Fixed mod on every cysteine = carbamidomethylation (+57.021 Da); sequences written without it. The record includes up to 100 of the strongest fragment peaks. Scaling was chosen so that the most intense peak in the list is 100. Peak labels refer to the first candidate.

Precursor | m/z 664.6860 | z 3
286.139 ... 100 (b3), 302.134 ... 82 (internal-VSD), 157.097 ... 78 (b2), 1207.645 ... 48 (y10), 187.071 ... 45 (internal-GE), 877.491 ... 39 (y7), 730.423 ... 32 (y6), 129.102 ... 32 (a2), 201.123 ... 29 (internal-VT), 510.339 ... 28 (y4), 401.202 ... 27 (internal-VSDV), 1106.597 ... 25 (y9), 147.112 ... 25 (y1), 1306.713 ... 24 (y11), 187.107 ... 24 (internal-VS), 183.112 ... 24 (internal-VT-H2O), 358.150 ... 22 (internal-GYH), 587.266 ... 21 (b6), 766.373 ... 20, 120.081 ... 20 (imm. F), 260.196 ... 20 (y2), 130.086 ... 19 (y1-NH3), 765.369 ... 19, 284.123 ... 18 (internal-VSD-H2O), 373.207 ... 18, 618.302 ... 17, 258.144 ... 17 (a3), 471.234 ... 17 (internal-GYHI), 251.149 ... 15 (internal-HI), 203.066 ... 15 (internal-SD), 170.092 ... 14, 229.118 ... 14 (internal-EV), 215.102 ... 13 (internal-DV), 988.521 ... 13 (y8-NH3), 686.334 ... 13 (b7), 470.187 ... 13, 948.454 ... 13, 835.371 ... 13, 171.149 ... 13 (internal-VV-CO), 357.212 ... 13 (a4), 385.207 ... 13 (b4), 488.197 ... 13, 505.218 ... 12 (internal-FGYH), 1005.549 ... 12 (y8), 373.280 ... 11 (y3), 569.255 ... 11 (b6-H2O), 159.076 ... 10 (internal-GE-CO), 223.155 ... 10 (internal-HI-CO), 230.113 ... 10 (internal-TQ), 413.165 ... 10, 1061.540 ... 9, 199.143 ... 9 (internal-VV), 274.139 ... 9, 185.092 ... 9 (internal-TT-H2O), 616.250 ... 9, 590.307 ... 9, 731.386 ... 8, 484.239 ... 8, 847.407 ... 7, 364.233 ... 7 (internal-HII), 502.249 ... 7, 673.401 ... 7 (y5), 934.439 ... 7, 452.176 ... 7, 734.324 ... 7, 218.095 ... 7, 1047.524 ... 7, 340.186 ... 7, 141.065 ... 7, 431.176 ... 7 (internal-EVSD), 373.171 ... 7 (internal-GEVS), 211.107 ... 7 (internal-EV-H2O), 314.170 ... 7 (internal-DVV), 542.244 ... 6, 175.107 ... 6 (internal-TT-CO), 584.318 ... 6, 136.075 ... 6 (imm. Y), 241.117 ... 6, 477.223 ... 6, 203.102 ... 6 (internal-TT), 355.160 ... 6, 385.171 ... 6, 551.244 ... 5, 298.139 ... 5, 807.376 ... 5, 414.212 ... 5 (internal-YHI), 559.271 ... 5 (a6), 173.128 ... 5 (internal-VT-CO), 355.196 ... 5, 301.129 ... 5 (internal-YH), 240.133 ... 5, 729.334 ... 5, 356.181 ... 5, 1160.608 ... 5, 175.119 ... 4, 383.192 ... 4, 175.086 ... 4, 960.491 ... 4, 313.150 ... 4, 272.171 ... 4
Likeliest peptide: VGEVSDVVTTQFGYHIIK
Assignment confidence: firm
Not ruled out: none in contention
Chemical formula: C91H142N22O28
Error: -0.1 ppm
Matched intensity: 75%
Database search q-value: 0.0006
Precursor neutral mass: 1991.036 Da

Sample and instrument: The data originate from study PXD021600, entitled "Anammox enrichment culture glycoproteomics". The study covers Candidatus Kuenenia stuttgartensis and Candidatus Brocadia sapporoensis. Cleaved with trypsin. MS2 spectra: HCD, acquired on Q Exactive.